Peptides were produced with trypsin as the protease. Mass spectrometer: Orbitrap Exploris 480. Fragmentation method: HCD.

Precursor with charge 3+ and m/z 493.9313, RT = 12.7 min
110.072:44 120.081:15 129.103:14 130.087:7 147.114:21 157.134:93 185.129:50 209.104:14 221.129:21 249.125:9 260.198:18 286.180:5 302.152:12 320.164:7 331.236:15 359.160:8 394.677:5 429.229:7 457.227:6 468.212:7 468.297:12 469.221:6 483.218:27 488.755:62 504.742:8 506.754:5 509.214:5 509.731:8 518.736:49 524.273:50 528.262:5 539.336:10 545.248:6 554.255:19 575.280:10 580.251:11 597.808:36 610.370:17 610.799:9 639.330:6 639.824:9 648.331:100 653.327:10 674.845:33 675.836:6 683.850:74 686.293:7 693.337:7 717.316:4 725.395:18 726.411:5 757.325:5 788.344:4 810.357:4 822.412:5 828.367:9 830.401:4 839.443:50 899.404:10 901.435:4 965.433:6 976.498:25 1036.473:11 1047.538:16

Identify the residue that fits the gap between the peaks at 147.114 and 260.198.
Gap 113.084: leucine or isoleucine (L/I), residue mass 113.084.

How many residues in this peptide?
14 amino acid residues.

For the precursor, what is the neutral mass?
1478.772 Da, i.e. (m/z − 1.00728) × 3.

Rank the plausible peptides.
LATFAHNDAAHALK (confidence 0.99)

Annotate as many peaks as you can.
y12(2+) (648.331); a2 (157.134); y13(2+) (683.850); y9(2+) (488.755); y10(2+) (524.273); y8 (839.443); b2 (185.129); imm H (110.072); y11(2+) (597.808); y13-18(2+) (674.845); y9 (976.498); y1 (147.114); TF-28 internal (221.129); y7 (725.395); y2 (260.198); y6 (610.370); y10 (1047.538); y3 (331.236); imm F (120.081); y1-18 (129.103); AH internal (209.104); y4 (468.297); ATF-18 internal (302.152); b11(2+) (575.280); y5 (539.336); y12-17(2+) (639.824); TF internal (249.125); b12(2+) (610.799); y1-17 (130.087); ATF internal (320.164); y12-18(2+) (639.330); y8-17 (822.412); b3 (286.180); b10(2+) (506.754)

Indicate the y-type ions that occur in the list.
y1, y2, y3, y4, y5, y6, y7, y8, y9, y10, y11, y12 and y13.

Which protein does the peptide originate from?
Glycine acetyltransferase (C3Y92_01700, A0A4V0YQE5, Solidesulfovibrio carbinolicus), residues 150 to 163.

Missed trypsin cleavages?
No missed sites.

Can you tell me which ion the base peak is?
It is y12(2+) at m/z 648.331: the last 12 residues (TFAHNDAAHALK), charge 2+.